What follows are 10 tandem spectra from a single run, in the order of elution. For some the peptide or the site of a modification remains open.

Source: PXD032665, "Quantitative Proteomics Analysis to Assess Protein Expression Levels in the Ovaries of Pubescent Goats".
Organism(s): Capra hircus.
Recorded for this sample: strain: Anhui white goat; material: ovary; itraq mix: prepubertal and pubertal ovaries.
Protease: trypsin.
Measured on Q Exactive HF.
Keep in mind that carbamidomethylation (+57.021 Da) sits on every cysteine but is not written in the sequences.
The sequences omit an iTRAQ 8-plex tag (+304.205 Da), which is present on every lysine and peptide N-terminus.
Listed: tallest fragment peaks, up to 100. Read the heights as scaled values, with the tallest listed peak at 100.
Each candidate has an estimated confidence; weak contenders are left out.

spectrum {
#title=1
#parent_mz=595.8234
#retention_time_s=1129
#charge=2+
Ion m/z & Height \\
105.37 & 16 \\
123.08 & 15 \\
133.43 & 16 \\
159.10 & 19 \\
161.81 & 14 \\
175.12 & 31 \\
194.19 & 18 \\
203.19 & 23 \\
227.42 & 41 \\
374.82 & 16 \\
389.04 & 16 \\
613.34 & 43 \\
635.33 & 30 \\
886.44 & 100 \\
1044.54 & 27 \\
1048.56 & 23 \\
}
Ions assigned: none made
Peptide: unassigned

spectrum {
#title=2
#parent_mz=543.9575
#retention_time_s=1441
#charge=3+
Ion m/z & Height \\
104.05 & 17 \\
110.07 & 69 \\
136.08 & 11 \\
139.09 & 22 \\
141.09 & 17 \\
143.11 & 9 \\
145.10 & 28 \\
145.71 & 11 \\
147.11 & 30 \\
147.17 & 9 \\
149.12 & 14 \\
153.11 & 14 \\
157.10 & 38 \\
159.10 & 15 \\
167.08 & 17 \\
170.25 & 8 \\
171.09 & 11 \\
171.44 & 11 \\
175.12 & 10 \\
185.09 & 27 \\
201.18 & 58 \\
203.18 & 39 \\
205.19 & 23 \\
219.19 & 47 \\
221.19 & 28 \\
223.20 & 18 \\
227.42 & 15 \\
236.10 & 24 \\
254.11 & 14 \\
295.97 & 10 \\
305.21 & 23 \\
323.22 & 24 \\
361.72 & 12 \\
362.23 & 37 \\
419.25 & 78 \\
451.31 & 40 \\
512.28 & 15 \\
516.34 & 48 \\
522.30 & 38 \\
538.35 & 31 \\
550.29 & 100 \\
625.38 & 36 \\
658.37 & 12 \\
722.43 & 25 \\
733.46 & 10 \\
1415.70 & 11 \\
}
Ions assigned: 104.05 = imm M; 305.21 = cleaved tag; 361.72 = y4 2+; 362.23 = b1; 419.25 = b2; 451.31 = y1; 522.30 = a3; 538.35 = y2; 550.29 = b3; 625.38 = y3; 722.43 = y4
Peptide: GGMPSSSPSSK [good]
Elemental formula: C54[13C]14H116N18[15N]2O23S
Monoisotopic mass: 1628.8653 Da
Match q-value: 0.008
Source protein: RAB11 binding and LisH domain, coiled-coil and HEAT repeat containing (RELCH, A0A8C2QZ89)

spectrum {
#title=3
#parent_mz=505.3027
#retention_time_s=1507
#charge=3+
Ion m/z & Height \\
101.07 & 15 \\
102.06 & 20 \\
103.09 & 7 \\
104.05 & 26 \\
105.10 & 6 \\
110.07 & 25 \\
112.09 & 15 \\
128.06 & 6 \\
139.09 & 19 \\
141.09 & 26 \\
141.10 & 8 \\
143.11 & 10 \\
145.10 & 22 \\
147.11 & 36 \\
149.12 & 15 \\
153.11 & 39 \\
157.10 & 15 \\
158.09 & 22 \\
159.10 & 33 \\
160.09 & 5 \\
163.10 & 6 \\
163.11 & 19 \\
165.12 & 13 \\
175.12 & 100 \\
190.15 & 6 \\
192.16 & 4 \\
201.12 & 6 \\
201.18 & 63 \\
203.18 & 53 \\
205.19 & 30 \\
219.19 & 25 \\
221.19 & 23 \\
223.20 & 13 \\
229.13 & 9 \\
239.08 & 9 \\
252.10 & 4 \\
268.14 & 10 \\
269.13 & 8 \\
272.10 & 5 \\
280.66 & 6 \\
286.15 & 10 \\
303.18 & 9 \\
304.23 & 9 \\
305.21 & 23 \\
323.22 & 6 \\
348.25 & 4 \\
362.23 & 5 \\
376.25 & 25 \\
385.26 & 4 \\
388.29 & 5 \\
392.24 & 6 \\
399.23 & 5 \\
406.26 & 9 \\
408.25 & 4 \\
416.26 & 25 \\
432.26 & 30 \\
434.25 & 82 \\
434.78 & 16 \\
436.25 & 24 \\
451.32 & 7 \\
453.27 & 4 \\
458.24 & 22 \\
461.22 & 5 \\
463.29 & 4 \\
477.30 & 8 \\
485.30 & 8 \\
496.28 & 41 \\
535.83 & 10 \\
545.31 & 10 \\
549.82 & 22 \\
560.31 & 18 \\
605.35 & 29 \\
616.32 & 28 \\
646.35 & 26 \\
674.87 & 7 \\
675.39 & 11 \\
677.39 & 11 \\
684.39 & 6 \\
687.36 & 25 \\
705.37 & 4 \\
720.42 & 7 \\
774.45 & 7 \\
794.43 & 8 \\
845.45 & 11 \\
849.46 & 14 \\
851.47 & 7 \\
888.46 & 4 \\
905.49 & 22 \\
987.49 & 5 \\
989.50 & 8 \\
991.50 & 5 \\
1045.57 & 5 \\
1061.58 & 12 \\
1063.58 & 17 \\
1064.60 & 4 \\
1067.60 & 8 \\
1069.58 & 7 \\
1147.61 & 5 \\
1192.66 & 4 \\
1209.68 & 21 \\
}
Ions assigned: 101.07 = imm Q; 102.06 = imm E; 104.05 = imm M; 112.09 = imm R-NH3; 158.09 = y1-NH3; 175.12 = y1; 286.15 = y2-NH3; 303.18 = y2; 305.21 = cleaved tag; 399.23 = y3-NH3; 408.25 = a1; 416.26 = y3; 434.78 = b2 2+; 436.25 = b1; 485.30 = b3 2+; 545.31 = y4; 549.82 = b4 2+; 646.35 = y5
Peptide: MKTEIQR [good]
Elemental formula: C51[13C]14H116N18[15N]2O18S
Monoisotopic mass: 1512.8908 Da
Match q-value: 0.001

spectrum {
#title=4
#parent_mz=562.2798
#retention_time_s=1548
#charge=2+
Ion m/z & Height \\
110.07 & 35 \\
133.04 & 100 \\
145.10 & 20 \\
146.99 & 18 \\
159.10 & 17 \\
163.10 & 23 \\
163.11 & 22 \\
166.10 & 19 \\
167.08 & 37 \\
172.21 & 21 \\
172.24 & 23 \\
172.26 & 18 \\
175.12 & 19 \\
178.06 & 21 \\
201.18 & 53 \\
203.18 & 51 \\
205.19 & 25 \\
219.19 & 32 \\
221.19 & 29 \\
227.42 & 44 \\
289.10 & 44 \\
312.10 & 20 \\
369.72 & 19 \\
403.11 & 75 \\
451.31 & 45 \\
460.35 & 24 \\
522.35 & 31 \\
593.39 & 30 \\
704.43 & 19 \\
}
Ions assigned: none made
Peptide: no reliable match

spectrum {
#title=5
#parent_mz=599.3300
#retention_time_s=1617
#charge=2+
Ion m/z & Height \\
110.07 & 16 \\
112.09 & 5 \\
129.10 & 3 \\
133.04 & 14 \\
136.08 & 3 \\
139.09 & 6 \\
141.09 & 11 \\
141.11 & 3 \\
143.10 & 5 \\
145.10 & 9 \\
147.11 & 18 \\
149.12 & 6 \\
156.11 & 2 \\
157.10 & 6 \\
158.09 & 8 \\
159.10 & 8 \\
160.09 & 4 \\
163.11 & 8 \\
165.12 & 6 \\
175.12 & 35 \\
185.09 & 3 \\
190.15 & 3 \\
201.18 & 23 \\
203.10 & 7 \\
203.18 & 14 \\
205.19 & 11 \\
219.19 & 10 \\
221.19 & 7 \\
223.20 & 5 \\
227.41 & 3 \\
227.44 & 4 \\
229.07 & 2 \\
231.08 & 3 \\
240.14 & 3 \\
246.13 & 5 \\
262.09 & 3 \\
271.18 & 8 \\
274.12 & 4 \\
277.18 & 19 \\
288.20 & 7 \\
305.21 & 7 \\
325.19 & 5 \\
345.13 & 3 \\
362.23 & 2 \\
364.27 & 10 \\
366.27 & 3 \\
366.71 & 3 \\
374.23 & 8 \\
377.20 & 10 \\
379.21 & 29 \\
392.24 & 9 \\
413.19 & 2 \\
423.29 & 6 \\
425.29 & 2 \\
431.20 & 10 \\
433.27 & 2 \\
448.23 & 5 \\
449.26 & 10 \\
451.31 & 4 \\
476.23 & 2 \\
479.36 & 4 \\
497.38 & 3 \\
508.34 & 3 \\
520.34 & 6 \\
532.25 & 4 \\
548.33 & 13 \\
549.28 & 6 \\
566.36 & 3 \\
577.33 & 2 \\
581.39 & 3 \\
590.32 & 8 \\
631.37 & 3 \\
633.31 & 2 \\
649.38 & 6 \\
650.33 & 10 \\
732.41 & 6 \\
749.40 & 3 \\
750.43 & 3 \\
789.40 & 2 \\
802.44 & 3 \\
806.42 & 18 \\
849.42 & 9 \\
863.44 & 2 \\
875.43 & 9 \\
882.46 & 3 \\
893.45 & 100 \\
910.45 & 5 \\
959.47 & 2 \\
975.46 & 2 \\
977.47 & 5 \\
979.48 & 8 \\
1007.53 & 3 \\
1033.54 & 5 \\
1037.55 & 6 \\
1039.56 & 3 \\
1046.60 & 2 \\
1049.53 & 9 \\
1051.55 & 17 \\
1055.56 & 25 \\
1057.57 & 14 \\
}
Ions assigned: 112.09 = imm R-NH3; 133.04 = imm C(cam); 158.09 = y1-NH3; 175.12 = y1; 271.18 = y2-NH3; 288.20 = y2; 362.23 = b1; 431.20 = y3-NH3; 448.23 = y3; 449.26 = b2; 532.25 = y4-NH3; 549.28 = y4; 590.32 = precursor-H2O 2+; 631.37 = b4-H2O; 649.38 = b4; 732.41 = b5-H2O; 749.40 = y6; 750.43 = b5; 882.46 = a6; 910.45 = b6
Peptide: GSLSTCLR [fair]

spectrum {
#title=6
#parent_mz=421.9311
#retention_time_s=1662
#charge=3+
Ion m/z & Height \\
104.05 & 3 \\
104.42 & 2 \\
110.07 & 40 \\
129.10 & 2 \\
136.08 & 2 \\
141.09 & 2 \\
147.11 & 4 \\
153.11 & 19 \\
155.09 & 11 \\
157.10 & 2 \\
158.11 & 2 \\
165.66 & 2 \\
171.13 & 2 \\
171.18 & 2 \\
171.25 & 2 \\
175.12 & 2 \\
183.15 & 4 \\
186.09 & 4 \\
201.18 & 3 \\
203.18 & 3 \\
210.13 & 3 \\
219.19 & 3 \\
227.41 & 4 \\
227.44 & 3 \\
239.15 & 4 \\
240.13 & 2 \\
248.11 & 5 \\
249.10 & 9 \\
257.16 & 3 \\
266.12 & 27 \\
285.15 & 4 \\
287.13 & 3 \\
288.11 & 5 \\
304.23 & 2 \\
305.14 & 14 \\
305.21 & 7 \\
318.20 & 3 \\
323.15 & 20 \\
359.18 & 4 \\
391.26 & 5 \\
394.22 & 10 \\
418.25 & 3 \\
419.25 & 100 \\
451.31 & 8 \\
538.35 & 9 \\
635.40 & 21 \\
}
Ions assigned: 110.07 = imm H; 175.12 = y1; 318.20 = y5 2+; 391.26 = a1; 419.25 = b1; 538.35 = y4; 635.40 = y5
Peptide: NLPPHIIR [speculative]

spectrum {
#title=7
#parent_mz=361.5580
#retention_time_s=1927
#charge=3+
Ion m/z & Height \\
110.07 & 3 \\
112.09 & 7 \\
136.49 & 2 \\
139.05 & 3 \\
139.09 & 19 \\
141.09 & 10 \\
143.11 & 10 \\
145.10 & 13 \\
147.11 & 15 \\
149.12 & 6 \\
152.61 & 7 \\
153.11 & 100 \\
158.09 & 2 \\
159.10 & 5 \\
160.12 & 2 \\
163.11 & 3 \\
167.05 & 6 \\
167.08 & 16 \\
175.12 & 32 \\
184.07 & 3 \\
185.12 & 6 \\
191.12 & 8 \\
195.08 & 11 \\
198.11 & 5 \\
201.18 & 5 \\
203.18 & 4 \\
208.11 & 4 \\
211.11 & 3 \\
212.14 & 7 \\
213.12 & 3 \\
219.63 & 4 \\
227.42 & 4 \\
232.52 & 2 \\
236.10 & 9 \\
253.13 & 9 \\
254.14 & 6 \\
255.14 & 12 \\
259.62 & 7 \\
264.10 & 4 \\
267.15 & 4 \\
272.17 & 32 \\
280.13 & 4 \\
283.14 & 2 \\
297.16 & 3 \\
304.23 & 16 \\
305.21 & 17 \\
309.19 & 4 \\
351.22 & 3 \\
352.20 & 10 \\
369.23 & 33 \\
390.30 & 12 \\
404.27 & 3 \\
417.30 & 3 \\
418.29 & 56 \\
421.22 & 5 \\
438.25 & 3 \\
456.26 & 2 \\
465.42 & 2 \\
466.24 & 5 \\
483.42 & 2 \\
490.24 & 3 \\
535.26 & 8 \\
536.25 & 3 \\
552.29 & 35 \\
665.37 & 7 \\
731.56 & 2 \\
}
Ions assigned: 112.09 = imm R-NH3; 158.09 = y1-NH3; 175.12 = y1; 185.12 = y3 2+; 255.14 = y2-NH3; 272.17 = y2; 297.16 = QPA internal; 305.21 = cleaved tag; 352.20 = y3-NH3; 369.23 = y3; 390.30 = a1; 418.29 = b1; 665.37 = y6
Peptide: LQPAPPR [speculative]

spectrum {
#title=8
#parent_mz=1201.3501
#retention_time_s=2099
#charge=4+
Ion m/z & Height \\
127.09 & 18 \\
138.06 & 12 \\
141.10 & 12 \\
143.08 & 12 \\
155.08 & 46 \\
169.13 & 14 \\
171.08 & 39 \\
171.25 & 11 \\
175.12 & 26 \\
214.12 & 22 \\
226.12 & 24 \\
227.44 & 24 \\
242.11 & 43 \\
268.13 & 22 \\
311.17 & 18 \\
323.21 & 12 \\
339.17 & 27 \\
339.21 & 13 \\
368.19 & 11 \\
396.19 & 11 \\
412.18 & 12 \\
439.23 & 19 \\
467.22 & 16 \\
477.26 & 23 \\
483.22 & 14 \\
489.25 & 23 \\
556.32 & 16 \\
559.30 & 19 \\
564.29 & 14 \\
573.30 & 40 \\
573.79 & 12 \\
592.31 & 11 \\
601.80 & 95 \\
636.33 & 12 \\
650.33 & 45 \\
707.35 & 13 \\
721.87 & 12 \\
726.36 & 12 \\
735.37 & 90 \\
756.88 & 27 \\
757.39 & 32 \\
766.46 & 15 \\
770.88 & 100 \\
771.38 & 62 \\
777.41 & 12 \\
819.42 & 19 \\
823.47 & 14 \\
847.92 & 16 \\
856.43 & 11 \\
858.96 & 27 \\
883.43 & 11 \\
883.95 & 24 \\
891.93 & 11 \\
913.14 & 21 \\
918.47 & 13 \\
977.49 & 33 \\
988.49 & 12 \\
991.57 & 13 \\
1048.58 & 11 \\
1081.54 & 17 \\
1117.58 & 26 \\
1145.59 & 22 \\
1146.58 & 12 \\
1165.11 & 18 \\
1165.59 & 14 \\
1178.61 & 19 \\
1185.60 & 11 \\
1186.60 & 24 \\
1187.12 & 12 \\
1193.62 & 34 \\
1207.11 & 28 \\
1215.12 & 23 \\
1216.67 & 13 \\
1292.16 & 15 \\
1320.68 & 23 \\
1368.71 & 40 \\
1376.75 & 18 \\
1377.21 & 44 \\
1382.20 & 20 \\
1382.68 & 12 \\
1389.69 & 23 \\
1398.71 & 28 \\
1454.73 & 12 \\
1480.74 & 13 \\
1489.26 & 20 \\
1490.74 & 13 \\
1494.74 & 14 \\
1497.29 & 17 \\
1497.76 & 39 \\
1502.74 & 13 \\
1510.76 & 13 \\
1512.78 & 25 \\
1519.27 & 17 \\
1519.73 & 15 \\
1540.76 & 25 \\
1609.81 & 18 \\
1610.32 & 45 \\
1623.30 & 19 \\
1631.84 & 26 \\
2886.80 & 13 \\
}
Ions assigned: none made
Peptide: not identified

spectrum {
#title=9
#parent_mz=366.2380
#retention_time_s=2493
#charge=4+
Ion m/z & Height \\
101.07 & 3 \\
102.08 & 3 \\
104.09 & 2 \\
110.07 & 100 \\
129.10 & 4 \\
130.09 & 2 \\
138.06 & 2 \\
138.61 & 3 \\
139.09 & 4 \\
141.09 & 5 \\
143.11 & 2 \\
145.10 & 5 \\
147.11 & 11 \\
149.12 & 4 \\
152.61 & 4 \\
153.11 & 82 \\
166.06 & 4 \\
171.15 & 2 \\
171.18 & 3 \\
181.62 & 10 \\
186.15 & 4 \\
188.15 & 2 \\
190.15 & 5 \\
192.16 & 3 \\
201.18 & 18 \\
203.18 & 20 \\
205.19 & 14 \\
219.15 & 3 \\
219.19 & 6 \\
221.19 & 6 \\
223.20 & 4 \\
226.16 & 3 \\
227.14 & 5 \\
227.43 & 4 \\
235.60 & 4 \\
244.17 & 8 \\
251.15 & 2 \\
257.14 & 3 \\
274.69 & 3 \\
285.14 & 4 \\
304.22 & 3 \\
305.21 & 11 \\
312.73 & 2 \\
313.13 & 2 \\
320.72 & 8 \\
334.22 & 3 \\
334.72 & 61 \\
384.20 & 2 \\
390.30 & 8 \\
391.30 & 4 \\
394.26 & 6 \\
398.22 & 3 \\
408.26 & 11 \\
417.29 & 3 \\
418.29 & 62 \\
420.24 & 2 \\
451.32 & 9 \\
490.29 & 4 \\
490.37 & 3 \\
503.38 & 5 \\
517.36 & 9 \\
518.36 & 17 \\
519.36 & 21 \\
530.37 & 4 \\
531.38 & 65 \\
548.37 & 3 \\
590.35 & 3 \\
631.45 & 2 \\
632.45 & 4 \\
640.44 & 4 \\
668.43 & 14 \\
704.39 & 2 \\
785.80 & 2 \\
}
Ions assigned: 110.07 = imm H; 274.69 = y2 2+; 285.14 = HF internal; 305.21 = cleaved tag; 334.72 = b3 2+; 384.20 = HFV internal; 390.30 = a1; 408.26 = b4 2+; 418.29 = b1; 451.32 = y1; 503.38 = a2; 531.38 = b2; 548.37 = y2; 640.44 = a3; 668.43 = b3
Peptide: LIHFVPK [fair]

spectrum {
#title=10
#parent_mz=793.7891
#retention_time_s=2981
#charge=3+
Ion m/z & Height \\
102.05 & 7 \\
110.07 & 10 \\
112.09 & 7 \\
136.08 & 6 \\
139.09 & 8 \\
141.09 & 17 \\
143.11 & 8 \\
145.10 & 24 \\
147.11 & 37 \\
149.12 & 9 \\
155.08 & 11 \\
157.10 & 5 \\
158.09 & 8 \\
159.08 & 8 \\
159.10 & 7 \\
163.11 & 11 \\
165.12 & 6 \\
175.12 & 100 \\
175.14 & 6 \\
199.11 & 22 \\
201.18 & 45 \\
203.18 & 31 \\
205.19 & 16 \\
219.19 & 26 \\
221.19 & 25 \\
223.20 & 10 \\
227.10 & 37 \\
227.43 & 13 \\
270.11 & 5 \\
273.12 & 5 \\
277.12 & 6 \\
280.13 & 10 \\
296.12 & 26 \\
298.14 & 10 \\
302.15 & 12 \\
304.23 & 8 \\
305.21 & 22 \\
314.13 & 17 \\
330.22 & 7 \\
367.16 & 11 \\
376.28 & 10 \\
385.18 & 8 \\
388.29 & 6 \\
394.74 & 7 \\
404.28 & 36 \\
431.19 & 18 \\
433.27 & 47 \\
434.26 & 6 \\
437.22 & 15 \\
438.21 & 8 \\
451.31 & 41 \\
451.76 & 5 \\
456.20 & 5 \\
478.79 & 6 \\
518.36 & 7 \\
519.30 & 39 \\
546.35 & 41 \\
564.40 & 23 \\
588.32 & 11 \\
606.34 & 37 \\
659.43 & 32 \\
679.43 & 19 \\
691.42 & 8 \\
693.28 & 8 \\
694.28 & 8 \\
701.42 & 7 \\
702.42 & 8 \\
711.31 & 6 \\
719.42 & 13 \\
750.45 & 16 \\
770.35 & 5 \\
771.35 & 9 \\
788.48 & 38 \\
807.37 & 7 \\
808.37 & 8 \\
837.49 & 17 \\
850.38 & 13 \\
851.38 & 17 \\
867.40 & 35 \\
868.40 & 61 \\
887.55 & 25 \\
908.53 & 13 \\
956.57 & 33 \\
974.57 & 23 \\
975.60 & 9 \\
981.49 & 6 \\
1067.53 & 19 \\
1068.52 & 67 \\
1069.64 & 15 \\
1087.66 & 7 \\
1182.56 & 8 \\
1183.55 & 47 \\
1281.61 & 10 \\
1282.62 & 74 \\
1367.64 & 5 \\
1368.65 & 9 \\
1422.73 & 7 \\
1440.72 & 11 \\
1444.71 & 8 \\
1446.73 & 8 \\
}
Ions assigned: 102.05 = imm E; 296.12 = PES-H2O internal; 314.13 = PES internal; 433.27 = b1; 451.31 = y1; 518.36 = a2; 546.35 = b2; 564.40 = y2; 659.43 = b3; 679.43 = y3; 788.48 = b4; 837.49 = y5; 887.55 = b5; 908.53 = y6; 956.57 = b6-H2O; 974.57 = b6; 1069.64 = b7-H2O; 1087.66 = b7
Peptide: QIIEVSLPESAASADLK [firm]
Elemental formula: C91[13C]14H179N25[15N]2O34
Monoisotopic mass: 2378.3518 Da
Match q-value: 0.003